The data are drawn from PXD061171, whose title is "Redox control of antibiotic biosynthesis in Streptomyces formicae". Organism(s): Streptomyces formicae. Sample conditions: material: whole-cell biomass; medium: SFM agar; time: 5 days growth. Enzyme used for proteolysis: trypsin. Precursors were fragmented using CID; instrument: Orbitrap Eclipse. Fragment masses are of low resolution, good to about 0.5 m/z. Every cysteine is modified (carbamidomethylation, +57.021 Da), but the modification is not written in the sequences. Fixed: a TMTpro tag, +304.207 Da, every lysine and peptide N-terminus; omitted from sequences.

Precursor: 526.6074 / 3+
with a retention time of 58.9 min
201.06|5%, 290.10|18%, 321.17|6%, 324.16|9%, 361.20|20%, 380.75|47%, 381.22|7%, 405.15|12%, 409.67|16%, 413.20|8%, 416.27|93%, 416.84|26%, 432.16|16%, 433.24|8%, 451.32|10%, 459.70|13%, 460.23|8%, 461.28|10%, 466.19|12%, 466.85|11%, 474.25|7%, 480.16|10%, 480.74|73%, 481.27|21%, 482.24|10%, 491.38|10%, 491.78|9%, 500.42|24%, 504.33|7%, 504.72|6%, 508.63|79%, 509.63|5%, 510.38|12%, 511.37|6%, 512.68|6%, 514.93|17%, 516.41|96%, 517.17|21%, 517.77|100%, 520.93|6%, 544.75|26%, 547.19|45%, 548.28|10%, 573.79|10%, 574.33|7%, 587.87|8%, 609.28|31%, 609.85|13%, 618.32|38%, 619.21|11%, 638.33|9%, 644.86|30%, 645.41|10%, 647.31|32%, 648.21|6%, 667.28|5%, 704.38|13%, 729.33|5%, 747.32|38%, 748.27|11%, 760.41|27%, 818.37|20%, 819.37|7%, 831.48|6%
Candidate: AEAALAEADAADR
Certainty: near certain, 99%
Modified residues: only the fixed ones | Molecular formula: C59[13C]7H109N17[15N]2O25 | Calculated monoisotopic mass: 1576.8018 Da | Error: -0.9 ppm | Matched intensity: 51% | Bond coverage: 8 of 12 | Protein match: Asp-tRNAAsn/Glu-tRNAGln amidotransferase A subunit-related amidase (KY5_7472c, A0A291QKZ0) | Taxon: Streptomyces formicae | Residues the ladder does not order: A1-A4, D12-R13
What each peak is: 290.10 y2, 361.20 y3, 409.67 y8^2, 416.27 b6^2, 432.16 y4, 466.19 y9^2, 480.74 b7^2, 516.41 b8^2, 547.19 y5, 573.79 b9^2, 609.28 b10^2, 618.32 y6, 619.21 y6 iso1, 644.86 b11^2, 647.31 b4, 648.21 b4 iso1, 729.33 y7-18, 747.32 y7, 748.27 y7 iso1, 760.41 b5, 818.37 y8, 819.37 y8 iso1, 831.48 b6